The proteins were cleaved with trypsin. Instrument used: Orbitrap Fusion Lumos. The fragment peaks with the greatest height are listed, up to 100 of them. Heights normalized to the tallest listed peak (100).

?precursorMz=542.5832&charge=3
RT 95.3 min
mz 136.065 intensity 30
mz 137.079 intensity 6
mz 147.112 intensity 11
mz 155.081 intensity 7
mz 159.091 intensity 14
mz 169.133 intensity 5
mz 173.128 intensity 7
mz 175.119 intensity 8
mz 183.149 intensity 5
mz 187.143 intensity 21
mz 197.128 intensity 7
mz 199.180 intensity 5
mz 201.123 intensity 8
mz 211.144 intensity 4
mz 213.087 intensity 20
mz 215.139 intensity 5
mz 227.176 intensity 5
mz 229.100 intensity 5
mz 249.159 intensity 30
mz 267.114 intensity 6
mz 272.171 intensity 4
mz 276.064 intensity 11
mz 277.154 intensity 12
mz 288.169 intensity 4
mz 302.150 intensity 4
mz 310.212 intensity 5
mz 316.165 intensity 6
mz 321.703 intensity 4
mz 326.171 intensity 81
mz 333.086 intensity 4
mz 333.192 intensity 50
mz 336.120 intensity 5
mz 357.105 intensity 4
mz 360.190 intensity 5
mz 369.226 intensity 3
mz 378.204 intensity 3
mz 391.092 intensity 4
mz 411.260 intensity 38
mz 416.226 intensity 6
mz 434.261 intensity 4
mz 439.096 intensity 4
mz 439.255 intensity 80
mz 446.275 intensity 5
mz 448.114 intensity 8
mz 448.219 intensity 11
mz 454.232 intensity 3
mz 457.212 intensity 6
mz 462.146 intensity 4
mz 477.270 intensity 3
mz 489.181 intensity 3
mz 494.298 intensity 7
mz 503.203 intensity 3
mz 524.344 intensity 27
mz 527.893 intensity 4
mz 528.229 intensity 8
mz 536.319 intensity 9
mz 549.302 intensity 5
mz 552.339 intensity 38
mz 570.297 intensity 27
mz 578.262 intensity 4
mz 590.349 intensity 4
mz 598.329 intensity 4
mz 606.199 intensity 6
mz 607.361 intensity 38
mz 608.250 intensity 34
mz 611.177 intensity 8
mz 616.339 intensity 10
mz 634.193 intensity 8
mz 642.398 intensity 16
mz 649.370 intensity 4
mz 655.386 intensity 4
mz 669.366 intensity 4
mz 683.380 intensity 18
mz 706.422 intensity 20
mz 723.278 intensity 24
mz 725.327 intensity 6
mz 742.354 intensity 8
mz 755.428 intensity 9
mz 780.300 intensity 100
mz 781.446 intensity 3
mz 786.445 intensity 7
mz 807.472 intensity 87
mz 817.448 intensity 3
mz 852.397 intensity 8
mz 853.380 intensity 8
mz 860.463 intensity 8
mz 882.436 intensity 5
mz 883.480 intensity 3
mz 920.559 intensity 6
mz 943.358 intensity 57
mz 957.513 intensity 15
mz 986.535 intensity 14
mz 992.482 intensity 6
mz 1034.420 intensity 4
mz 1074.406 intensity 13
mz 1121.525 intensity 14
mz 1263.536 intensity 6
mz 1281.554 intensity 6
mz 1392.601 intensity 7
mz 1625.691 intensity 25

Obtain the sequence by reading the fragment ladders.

The neutral mass calculated from the precursor m/z 542.5832 and charge 3+ is 1624.728 Da.

Stepping through the y ions from the C-terminus, beginning from water plus a proton (19.018):
y1 147.112: +128.094 = K
y2 333.192: +186.080 = W
y3 448.219: +115.027 = D
y4 608.250: +160.031 = C(+57.02)
y5 723.278: +115.028 = D
y6 780.300: +57.022 = G
y7 943.358: +163.058 = Y
y8 1074.406: +131.048 = M
Interval from the last y ion to the full peptide (MH+): 551.33 = an unassigned stretch

The b ladder begins at 1.007 (a proton) and is read from the N-terminus:
b2 211.144: +210.137 = a gap that may be L/I + P (this step gives no order)
b3 326.171: +115.027 = D
b4 439.255: +113.084 = L/I
b5 552.339: +113.084 = L/I
b6 683.380: +131.041 = M

These steps get as far as [gap 210.137]DLLMYGDC(+57.02)DWK, leaving the gaps open. Mass does not tell L from I, so L stands for either.

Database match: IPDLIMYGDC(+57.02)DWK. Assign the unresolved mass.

- IP: calculated 210.137, observed 210.137
The peptide's calculated mass is 1624.727 Da.

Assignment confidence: firm
What each peak is: {"147.112": "y1", "159.091": "Imm-W", "183.149": "a2", "199.180": "int(LI-28)", "211.144": "b2", "213.087": "int(PD)", "227.176": "int(LI)", "276.064": "int(DC(+57.02))", "316.165": "y2-17", "326.171": "b3", "333.086": "int(GDC(+57.02))", "333.192": "y2", "336.120": "int(YGD)", "391.092": "int(DC(+57.02)D)", "411.260": "a4", "439.255": "b4", "448.114": "int(GDC(+57.02)D)", "448.219": "y3", "462.146": "int(C(+57.02)DW)", "524.344": "a5", "552.339": "b5", "570.297": "int(PDLIM)", "608.250": "y4", "655.386": "a6", "683.380": "b6", "723.278": "y5", "780.300": "y6", "943.358": "y7", "1074.406": "y8"}